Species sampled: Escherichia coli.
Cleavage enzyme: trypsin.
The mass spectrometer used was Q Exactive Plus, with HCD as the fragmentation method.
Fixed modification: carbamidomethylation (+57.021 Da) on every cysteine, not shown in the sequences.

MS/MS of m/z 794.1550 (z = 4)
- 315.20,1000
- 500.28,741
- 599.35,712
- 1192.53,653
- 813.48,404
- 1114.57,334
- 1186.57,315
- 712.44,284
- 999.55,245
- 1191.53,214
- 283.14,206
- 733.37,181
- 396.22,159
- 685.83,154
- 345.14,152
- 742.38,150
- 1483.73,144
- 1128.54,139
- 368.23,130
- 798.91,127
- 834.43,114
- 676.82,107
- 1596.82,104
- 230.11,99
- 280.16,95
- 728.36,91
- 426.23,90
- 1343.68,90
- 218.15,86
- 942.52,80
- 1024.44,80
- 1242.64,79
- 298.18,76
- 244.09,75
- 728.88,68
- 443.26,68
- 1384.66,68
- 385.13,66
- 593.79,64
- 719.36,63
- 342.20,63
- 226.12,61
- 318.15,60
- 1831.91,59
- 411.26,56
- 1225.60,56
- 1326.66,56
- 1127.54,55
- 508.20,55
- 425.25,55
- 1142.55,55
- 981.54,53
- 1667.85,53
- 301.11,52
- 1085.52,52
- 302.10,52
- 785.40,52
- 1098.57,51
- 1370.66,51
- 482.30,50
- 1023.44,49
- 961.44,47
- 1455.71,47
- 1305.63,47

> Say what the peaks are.
218.15 [y(2) +AK] | 315.20 [y(3) +P] | 443.26 [y(4) +Q] | 500.28 [y(5) +G] | 599.35 [y(6) +V] | 712.44 [y(7) +L] | 813.48 [y(8) +T] | 942.52 [y(9) +E] | 999.55 [y(10) +G] | 1114.57 [y(11) +D] | 1242.64 [y(12) +Q] | 1343.68 [y(13) +T] | 342.20 [b(3) +VLE] | 1085.52 [b(10)] | 1186.57 [b(11) +T] | 593.79 [b(11)++] | 1370.66 [b(13) +PS] | 685.83 [b(13)++] | 1483.73 [b(14) +I] | 742.38 [b(14)++] | 1596.82 [b(15) +I] | 798.91 [b(15)++] | 1667.85 [b(16) +A] | 834.43 [b(16)++] | 298.18 [y(3)-NH3] | 425.25 [y(4)-H2O] | 426.23 [y(4)-NH3] | 981.54 [y(10)-H2O] | 1225.60 [y(12)-NH3] | 1326.66 [y(13)-NH3] | 676.82 [b(13)-H2O++] | 733.37 [b(14)-H2O++] | 226.12 [QP internal] | 230.11 [TQ internal] | 244.09 [EN internal] | 283.14 [GQP internal] | 301.11 [QDG internal] | 302.10 [EGD internal] | 345.14 [TQD internal] | 411.26 [PSII internal] | 482.30 [PSIIA internal] | 508.20 [YTQD internal]

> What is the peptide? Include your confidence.
VLENAEGDRTTPSIIAYTQDGETLVGQPAK (prob. 99%)

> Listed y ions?
y2, y3, y4, y5, y6, y7, y8, y9, y10, y11, y12 and y13.